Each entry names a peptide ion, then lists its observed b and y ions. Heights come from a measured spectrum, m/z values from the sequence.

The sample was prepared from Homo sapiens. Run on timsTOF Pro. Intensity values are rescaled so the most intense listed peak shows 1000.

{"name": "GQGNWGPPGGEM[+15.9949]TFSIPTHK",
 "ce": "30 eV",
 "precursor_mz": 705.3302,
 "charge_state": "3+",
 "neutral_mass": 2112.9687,
 "mass_to_charge": [341.698, 357.152, 482.272, 543.231, 600.253, 757.869, 829.457, 851.379, 879.419, 908.401, 964.952, 1285.527],
 "intensity": [845, 732, 620, 873, 761, 1000, 296, 352, 732, 549, 873, 352],
 "assignment": ["y6++", "b4", "y4", "b5", "b6", "y14++", "y7", "b9", "y16++", "b10", "y18++", "b13"]}

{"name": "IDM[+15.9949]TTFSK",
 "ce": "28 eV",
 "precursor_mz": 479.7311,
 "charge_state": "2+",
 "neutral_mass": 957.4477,
 "mass_to_charge": [234.145, 376.154, 381.213, 482.261, 578.249, 583.309, 730.344, 845.371],
 "intensity": [200, 87, 617, 574, 391, 739, 452, 1000],
 "assignment": ["y2", "b3", "y3", "y4", "b5", "y5", "y6", "y7"]}

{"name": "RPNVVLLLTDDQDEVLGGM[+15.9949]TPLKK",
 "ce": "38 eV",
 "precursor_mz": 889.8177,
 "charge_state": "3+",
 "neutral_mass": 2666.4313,
 "mass_to_charge": [275.208, 388.292, 396.758, 424.239, 453.300, 467.272, 480.781, 485.345, 503.824, 530.315, 566.341, 586.392, 594.836, 679.425, 682.880, 716.379, 733.428, 740.394, 773.893, 790.449, 792.509, 804.915, 847.471, 854.449, 905.593, 910.991, 960.555, 968.013, 995.014, 1006.641, 1059.623, 1092.054, 1121.668, 1188.666, 1236.695, 1256.172, 1261.170, 1303.693, 1364.753, 1546.778],
 "intensity": [273, 406, 566, 482, 671, 350, 469, 294, 1000, 406, 608, 441, 301, 259, 350, 357, 266, 392, 923, 629, 461, 336, 482, 231, 322, 161, 455, 392, 189, 461, 70, 98, 70, 503, 196, 678, 434, 84, 182, 385],
 "assignment": ["y2", "y3", "b7++", "y8++", "b8++", "b4", "y9++", "y4", "b9++", "y10++", "b5", "y5", "y11++", "b6", "b12++", "y13++", "y6", "b13++", "y14++", "y7", "b7", "b14++", "y8", "b15++", "b8", "b16++", "y9", "b18++", "y18++", "b9", "y10", "b20++", "b10", "y11", "b11", "y23++", "b23++", "y12", "b12", "y14"]}

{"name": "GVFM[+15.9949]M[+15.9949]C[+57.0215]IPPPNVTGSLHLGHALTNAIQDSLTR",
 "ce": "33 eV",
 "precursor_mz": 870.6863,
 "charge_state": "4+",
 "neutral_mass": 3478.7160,
 "mass_to_charge": [451.201, 476.283, 509.270, 559.794, 591.310, 598.236, 616.336, 719.368, 720.384, 758.267, 832.452, 871.351, 873.966, 930.508, 968.404, 974.024, 1002.535, 1017.532, 1053.059, 1102.593, 1118.580, 1159.614, 1208.141, 1256.667, 1276.552, 1289.124, 1305.193],
 "intensity": [508, 300, 675, 1000, 967, 742, 350, 983, 100, 517, 717, 733, 242, 500, 258, 200, 375, 92, 358, 325, 100, 475, 358, 558, 100, 525, 375],
 "assignment": ["b4", "y4", "y9++", "y10++", "y5", "b5", "y11++", "y6", "y13++", "b6", "y7", "b7", "y16++", "y17++", "b8", "y18++", "y19++", "y9", "y20++", "y21++", "y10", "y22++", "y23++", "y24++", "b11", "b24++", "y25++"]}

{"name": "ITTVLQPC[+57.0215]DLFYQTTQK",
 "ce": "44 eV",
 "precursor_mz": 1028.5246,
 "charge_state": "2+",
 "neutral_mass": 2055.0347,
 "mass_to_charge": [316.187, 415.255, 477.267, 528.339, 605.325, 656.398, 768.389, 1028.508, 1028.541, 1400.651, 1528.710],
 "intensity": [470, 675, 744, 829, 624, 641, 385, 1000, 487, 85, 197],
 "assignment": ["b3", "b4", "y4", "b5", "y5", "b6", "y6", "b9", "y8", "y11", "y12"]}

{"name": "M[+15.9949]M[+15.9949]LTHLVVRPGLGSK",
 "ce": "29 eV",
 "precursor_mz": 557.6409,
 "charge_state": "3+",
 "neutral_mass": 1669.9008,
 "mass_to_charge": [234.145, 279.666, 291.166, 295.078, 380.180, 404.250, 407.251, 408.162, 456.785, 461.272, 509.210, 513.327, 557.299, 558.325, 581.856, 632.380, 634.336, 646.269, 688.922, 690.878, 714.426, 719.389, 759.353, 762.440, 762.905, 813.494, 912.562, 957.490, 1025.647, 1162.705],
 "intensity": [82, 89, 232, 184, 58, 235, 110, 89, 198, 63, 136, 331, 148, 506, 781, 1000, 157, 187, 398, 97, 87, 212, 69, 218, 86, 63, 285, 39, 290, 55],
 "assignment": ["y2", "y6++", "y3", "b2", "b6++", "y4", "y8++", "b3", "y9++", "y5", "b4", "y10++", "b9++", "y6", "y11++", "y12++", "b11++", "b5", "y13++", "b12++", "y7", "b13++", "b6", "y14++", "b14++", "y8", "y9", "b8", "y10", "y11"]}

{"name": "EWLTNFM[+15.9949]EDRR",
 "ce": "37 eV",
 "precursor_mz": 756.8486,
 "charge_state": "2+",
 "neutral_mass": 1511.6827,
 "mass_to_charge": [316.129, 331.220, 429.213, 446.247, 530.261, 575.290, 644.304, 791.372, 869.393, 1067.450, 1084.484, 1197.568, 1338.578],
 "intensity": [837, 975, 837, 250, 337, 1000, 712, 538, 500, 600, 513, 575, 587],
 "assignment": ["b2", "y2", "b3", "y3", "b4", "y4", "b5", "b6", "y6", "b8", "y8", "y9", "b10"]}

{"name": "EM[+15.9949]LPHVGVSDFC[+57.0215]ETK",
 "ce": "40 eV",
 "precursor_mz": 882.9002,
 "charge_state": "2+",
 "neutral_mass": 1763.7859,
 "mass_to_charge": [248.160, 277.085, 377.203, 390.169, 624.281, 723.349, 780.371, 879.439, 886.361, 1042.451, 1141.519, 1375.631],
 "intensity": [419, 709, 527, 376, 290, 1000, 441, 538, 365, 548, 290, 441],
 "assignment": ["y2", "b2", "y3", "b3", "b5", "b6", "b7", "b8", "y7", "y9", "y10", "y12"]}

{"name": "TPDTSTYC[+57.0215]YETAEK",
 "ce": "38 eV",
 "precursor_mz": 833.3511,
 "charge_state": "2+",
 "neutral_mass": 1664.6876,
 "mass_to_charge": [199.108, 276.155, 314.135, 347.193, 415.182, 448.240, 502.214, 577.283, 603.262, 740.346, 766.325, 900.377, 926.356, 1063.440, 1089.419, 1164.488, 1218.462, 1251.520, 1319.510, 1352.568, 1390.547, 1467.594, 1519.589, 1564.647],
 "intensity": [235, 58, 1000, 318, 799, 789, 419, 447, 523, 579, 199, 752, 56, 611, 128, 509, 158, 412, 45, 124, 26, 23, 122, 98],
 "assignment": ["b2", "y2", "b3", "y3", "b4", "y4", "b5", "y5", "b6", "y6", "b7", "y7", "b8", "y8", "b9", "y9", "b10", "y10", "b11", "y11", "b12", "y12", "b13", "y13"]}